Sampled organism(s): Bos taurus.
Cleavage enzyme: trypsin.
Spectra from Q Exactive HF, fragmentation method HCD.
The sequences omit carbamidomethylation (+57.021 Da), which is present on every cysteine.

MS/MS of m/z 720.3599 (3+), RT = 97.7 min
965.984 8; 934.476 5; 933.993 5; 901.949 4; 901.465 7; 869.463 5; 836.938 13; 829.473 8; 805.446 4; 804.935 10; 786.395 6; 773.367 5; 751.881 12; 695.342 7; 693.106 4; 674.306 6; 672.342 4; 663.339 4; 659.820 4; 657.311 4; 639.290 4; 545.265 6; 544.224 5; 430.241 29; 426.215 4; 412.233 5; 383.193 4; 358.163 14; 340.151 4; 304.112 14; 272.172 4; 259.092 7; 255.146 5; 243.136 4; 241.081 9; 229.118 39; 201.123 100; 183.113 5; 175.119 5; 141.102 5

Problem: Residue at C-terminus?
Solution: Arginine [R].

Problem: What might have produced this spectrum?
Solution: DLEEGILALM(ox)REVEDGTPR 99%

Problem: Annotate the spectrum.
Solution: 175.119 (y1), 201.123 (a2), 229.118 (b2), 241.081 (internal EE-H2O), 243.136 (internal LE), 255.146 (y2-NH3), 259.092 (internal EE), 272.172 (y2), 340.151 (b3-H2O), 358.163 (b3), 412.233 (y4-H2O), 430.241 (y4), 544.224 (b5), 545.265 (y5), 639.290 (b6-H2O), 657.311 (b6), 659.820 (y11(2+)), 663.339 (y12-CH4SO(2+)), 674.306 (y6), 695.342 (y12(2+)), 751.881 (y13(2+)), 773.367 (y7), 804.935 (y15-CH4SO(2+)), 836.938 (y15(2+)), 869.463 (y16-CH4SO(2+)), 901.465 (y16(2+)), 965.984 (y17(2+))

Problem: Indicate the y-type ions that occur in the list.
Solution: y1, y2, y4, y5, y6, y7, y11, y12, y13, y15, y16 and y17.

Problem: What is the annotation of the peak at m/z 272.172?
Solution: m/z 272.172 is labelled y2, which refers to the last 2 residues (PR), charge 1+.

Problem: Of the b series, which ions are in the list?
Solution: b2, b3, b5 and b6.

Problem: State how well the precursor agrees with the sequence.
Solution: Against the calculated m/z of 720.3598, the error is +0.1 ppm.